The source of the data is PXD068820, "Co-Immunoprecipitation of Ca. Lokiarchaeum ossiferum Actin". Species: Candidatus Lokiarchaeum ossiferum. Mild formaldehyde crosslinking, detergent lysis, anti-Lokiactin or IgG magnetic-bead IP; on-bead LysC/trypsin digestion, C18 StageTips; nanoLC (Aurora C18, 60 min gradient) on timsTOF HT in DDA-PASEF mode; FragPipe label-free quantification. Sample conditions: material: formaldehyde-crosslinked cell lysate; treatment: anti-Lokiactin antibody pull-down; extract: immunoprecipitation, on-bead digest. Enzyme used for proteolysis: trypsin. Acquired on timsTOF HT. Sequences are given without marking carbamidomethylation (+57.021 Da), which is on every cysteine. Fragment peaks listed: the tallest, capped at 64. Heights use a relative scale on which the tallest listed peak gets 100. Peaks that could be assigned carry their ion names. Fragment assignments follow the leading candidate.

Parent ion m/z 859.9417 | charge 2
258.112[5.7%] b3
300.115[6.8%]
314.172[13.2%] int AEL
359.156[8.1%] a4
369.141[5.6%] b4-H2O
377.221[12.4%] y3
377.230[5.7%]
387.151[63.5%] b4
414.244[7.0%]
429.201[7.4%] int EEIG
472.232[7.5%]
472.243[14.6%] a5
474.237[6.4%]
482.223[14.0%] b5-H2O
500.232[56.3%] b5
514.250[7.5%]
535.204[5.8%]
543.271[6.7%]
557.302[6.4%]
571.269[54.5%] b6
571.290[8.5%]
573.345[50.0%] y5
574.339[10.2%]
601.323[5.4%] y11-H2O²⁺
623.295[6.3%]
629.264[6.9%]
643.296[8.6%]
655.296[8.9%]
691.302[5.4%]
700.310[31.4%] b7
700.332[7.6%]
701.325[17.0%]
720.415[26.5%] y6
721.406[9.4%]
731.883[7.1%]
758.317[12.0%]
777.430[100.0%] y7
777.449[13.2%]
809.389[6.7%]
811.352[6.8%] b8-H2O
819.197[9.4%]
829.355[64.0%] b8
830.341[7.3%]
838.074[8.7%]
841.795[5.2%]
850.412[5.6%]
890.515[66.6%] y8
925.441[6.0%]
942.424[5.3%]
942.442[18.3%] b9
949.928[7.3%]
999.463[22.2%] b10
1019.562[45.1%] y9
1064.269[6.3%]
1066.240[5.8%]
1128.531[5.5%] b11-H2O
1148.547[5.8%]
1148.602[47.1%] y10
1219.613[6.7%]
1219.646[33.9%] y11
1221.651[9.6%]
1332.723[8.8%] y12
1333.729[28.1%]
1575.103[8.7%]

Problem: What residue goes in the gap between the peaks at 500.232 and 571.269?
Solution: Subtraction gives 71.037, which matches the residue mass of alanine (A) (71.037).

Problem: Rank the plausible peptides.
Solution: DAAELAEEIGFPVVMK
Conf.: 99%
Competing matches: none

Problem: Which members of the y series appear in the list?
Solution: y3, y5, y6, y7, y8, y9, y10, y11 and y12.

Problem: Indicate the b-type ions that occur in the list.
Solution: b3, b4, b5, b6, b7, b8, b9 and b10.